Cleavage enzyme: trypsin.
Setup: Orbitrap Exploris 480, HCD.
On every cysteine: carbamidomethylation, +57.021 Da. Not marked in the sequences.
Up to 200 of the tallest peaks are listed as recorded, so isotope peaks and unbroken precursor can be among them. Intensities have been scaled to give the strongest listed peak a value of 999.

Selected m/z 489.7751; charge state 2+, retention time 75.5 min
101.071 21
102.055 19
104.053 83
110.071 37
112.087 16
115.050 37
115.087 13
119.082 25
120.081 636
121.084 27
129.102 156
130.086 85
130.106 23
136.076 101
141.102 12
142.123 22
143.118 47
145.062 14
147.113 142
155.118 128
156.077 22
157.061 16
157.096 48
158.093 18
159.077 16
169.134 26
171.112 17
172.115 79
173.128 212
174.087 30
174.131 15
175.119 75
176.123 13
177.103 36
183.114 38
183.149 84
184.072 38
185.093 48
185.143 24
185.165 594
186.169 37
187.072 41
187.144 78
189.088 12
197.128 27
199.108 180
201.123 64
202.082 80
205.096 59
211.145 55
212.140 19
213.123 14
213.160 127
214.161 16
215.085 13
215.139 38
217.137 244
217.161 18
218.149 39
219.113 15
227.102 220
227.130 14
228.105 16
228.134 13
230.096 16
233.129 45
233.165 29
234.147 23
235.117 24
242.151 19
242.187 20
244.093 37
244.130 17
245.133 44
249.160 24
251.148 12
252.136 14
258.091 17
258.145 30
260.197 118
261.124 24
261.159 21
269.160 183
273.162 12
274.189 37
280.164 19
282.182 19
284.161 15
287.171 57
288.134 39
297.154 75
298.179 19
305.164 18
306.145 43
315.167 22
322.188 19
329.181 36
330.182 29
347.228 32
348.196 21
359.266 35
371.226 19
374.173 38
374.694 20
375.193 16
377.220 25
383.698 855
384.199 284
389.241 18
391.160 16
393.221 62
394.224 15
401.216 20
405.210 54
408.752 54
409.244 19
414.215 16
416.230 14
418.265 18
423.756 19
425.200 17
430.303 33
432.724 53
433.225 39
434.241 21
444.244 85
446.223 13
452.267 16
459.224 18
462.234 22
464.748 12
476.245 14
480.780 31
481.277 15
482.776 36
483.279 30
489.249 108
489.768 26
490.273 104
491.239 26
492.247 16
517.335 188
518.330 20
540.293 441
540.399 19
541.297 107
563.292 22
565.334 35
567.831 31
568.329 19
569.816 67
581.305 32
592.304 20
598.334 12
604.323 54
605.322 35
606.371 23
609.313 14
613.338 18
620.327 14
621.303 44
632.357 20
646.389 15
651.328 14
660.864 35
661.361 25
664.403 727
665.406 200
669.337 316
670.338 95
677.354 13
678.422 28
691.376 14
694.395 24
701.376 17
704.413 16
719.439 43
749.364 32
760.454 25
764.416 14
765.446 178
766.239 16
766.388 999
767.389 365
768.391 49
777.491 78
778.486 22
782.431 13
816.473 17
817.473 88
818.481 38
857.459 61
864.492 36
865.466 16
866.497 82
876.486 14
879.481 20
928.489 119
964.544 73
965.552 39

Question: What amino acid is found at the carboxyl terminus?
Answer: That is arginine (R).

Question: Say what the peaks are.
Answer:
175.119 y1
322.188 y2
393.221 y3
540.293 y4
669.337 y5
766.388 y6
383.698 y6 2+
213.160 b2
158.093 y1-NH3
305.164 y2-NH3
651.328 y5-H2O
749.364 y6-NH3
374.694 y6-H2O 2+
185.165 a2
183.149 int(IP-CO)
199.108 int(PE-CO)
211.145 int(IP)
219.113 int(FA)
227.102 int(PE)
374.173 int(PEF)
102.055 imm(E)
112.087 imm(R-NH3)
120.081 imm(F)
121.084 imm(F) isotope
176.123 y1 isotope
186.169 a2 isotope
214.161 b2 isotope
228.105 int(PE) isotope
375.193 y6-H2O 2+ isotope
384.199 y6 2+ isotope
394.224 y3 isotope
541.297 y4 isotope
670.338 y5 isotope
767.389 y6 isotope
768.391 y6 2nd isotope

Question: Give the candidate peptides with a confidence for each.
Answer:
  VIPEFAFR 0.99
Probably co-isolated: GGSIFSAVLK [z=2] - b2 115.050, y1 147.113, b3 202.082, y2 260.197, b4 315.167, y3 359.266, y4 430.303, b5 462.234, y5 517.335, y6 664.403, y7 777.491